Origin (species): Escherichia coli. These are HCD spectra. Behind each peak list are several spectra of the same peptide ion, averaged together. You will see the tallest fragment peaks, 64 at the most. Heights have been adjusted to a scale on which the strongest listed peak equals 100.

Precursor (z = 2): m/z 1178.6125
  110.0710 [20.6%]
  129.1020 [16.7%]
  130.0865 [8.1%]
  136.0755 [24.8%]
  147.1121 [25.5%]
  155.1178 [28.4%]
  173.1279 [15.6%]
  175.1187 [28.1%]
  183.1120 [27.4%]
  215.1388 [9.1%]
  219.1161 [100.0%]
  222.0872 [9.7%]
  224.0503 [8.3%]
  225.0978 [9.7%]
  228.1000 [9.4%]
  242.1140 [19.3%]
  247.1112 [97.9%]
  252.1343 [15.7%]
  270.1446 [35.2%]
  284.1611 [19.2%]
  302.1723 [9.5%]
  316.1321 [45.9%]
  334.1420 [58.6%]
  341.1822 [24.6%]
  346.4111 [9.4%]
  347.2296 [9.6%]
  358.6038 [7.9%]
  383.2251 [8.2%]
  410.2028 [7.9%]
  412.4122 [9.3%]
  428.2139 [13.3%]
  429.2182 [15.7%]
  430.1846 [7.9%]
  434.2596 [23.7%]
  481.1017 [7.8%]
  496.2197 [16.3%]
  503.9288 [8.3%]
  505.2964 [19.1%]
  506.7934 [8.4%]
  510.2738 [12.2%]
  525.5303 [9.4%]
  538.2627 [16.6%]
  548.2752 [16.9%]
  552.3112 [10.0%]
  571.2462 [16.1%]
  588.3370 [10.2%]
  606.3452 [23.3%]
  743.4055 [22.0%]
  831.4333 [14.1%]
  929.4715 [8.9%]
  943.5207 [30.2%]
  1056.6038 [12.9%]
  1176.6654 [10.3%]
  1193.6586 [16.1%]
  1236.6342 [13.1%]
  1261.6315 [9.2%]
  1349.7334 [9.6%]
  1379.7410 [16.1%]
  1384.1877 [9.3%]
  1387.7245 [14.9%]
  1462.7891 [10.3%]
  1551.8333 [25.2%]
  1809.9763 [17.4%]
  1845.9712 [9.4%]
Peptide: M(ox)VSLTGSIATGEHIISHTASSIK
Chance of being right: 99%
Next best: none in contention
Elemental formula: C100H170N28O35S | Calculated monoisotopic mass: 2355.2104 Da | Matched intensity: 63% | Protein match: Gamma-aminobutyraldehyde dehydrogenase (patD, P77674) | Taxon: Escherichia coli | Stretches of unproven order: M1-V2, L4-T5, G6-I8, A9-T10, G11-E12, I15-S16, S21-I22
Labelled peaks: imm(H) 110.0710; y1-H2O 129.1020; y1-NH3 130.0865; y1 147.1121; b2-CH4SO 183.1120; LT internal 215.1388; a2 219.1161; SH internal 225.0978; b2 247.1112; b3-CH4SO 270.1446; SLT-H2O internal 284.1611; SLT internal 302.1723; b3-H2O 316.1321; b3 334.1420; y3 347.2296; b4-CH4SO 383.2251; b4-H2O 429.2182; y4 434.2596; y5 505.2964; b5 548.2752; y6-H2O 588.3370; y6 606.3452; y7 743.4055; y9 943.5207; y10 1056.6038; y11 1193.6586; b13-CH4SO 1236.6342; y13 1379.7410; b15-CH4SO 1462.7891; y15 1551.8333